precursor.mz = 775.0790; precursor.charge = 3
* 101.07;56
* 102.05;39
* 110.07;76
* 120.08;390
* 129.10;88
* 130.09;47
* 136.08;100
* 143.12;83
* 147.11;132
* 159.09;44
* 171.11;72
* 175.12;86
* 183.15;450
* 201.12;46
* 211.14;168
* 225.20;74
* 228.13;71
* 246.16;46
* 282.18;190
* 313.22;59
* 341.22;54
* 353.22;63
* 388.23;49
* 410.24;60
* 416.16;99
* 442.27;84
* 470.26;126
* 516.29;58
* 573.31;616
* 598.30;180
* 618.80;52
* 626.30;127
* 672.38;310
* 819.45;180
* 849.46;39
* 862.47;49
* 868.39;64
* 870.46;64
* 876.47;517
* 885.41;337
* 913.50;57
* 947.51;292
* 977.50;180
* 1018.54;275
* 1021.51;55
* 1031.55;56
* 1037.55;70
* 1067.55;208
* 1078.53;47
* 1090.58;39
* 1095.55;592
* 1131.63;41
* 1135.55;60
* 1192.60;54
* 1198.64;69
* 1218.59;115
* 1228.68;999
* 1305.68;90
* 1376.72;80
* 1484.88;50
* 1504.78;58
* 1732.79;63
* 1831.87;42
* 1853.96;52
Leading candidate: GLGLEPNGM[Oxidation]PIPLAAGFVGQAAAR
Certainty: 99%
Competing matches: n/a
Monoisotopic mass: 2322.2154 Da
Mass error: -0.1 ppm
Backbone bonds with an ion: 17 of 23
Protein match: RuvB-like helicase (LOC104244450, A0A1U7Y203)
Precursor neutral mass: 2322.215 Da
Residues the ladder does not order: G1-L2, P6-M9, P10-I11
Annotation: imm Q 101.07 | imm E 102.05 | imm F 120.08 | a2 143.12 | b2 171.11 | y1 175.12 | int(PI-CO) 183.15 | int(PI) 211.14 | b3 228.13 | y2 246.16 | int(PLA) 282.18 | a4 313.22 | b4 341.22 | int(PLAA) 353.22 | y4 388.23 | int(PLAAG) 410.24 | int(PNGM[Oxidation]) 416.16 | a5 442.27 | b5 470.26 | y5 516.29 | y6 573.31 | int(PNGM[Oxidation]PI) 626.30 | y7 672.38 | y8 819.45 | b9-NH3 868.39 | y9 876.47 | b9 885.41 | y10 947.51 | y11 1018.54 | b11-CH4SO 1031.55 | a11 1067.55 | b11-NH3 1078.53 | b11 1095.55 | y12 1131.63 | b12 1192.60 | y13 1228.68 | b13 1305.68 | b14 1376.72 | b16 1504.78 | y19 1853.96

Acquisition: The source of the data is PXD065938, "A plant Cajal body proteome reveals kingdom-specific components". Material from Nicotiana benthamiana was analysed. Conditions of this sample: material: leaf nuclear fractions and isolated Cajal bodies; extract: fluorescence-activated sorted nuclei and particles, crosslink reversed; method: label-free, Orbitrap Exploris 480, top20 HCD; pooled peak list. The protein sample was treated with trypsin for digestion. Peaks come from MaxQuant's processed lists, in which most multiply charged fragments are given as 1+.